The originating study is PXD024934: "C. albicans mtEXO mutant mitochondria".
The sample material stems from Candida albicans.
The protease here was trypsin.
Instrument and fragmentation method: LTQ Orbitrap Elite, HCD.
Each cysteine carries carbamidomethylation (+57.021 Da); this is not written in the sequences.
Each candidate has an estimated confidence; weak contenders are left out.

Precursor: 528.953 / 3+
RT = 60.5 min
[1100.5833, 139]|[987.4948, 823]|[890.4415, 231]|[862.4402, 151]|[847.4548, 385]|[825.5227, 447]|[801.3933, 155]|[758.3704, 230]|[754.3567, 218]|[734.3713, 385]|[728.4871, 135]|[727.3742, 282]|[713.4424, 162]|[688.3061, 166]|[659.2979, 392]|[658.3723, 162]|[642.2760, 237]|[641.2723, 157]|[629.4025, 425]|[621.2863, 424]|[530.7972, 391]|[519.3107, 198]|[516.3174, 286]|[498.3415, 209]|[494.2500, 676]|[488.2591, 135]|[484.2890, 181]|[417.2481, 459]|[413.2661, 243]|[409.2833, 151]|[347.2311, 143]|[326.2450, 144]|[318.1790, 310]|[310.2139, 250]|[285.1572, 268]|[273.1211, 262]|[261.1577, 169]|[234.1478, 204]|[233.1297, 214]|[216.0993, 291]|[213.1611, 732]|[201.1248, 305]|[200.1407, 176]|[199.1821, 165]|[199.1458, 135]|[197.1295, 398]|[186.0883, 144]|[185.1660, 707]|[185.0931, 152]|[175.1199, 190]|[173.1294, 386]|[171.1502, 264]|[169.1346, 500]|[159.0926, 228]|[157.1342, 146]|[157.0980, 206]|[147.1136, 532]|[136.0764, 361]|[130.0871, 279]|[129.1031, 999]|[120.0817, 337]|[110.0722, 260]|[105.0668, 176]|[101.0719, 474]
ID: LSQGVLPYNEHLSK - very strong, 99%
Chemical formula: C71H113N19O22; Intensity explained: 39%; Backbone bonds with an ion: 9 of 13; Protein match: Nuo1p (NUO1, A0A1D8PU10); Protein positions: 122-135; Organism: Candida albicans; Measured neutral mass: 1583.837 Da
Assigned peaks:
[1100.5833, 139] = y9|[987.4948, 823] = y8|[890.4415, 231] = y7|[862.4402, 151] = none|[847.4548, 385] = none|[825.5227, 447] = none|[801.3933, 155] = none|[758.3704, 230] = none|[754.3567, 218] = int PYNEHL|[734.3713, 385] = none|[728.4871, 135] = none|[727.3742, 282] = y6|[713.4424, 162] = none|[688.3061, 166] = none|[659.2979, 392] = none|[658.3723, 162] = none|[642.2760, 237] = none|[641.2723, 157] = int PYNEH|[629.4025, 425] = none|[621.2863, 424] = none|[530.7972, 391] = none|[519.3107, 198] = none|[516.3174, 286] = none|[498.3415, 209] = none|[494.2500, 676] = y8 2+|[488.2591, 135] = none|[484.2890, 181] = y4|[417.2481, 459] = none|[413.2661, 243] = none|[409.2833, 151] = none|[347.2311, 143] = y3|[326.2450, 144] = none|[318.1790, 310] = none|[310.2139, 250] = int VLP|[285.1572, 268] = int QGV|[273.1211, 262] = int SQG|[261.1577, 169] = none|[234.1478, 204] = y2|[233.1297, 214] = none|[216.0993, 291] = none|[213.1611, 732] = none|[201.1248, 305] = b2|[200.1407, 176] = none|[199.1821, 165] = none|[199.1458, 135] = none|[197.1295, 398] = none|[186.0883, 144] = none|[185.1660, 707] = none|[185.0931, 152] = none|[175.1199, 190] = none|[173.1294, 386] = a2|[171.1502, 264] = none|[169.1346, 500] = none|[159.0926, 228] = none|[157.1342, 146] = none|[157.0980, 206] = none|[147.1136, 532] = y1|[136.0764, 361] = imm Y|[130.0871, 279] = y1-NH3|[129.1031, 999] = y1-H2O|[120.0817, 337] = none|[110.0722, 260] = imm H|[105.0668, 176] = none|[101.0719, 474] = imm Q
Another precursor seems to contribute: VKDSDNVPVLVVGNK, 3+, precursor 528.30. Ions: y2 (261.1577); y3 (318.1790); y4 (417.2481); y5 (516.3174); y6 (629.4025); b7 (758.3704); y8 (825.5227)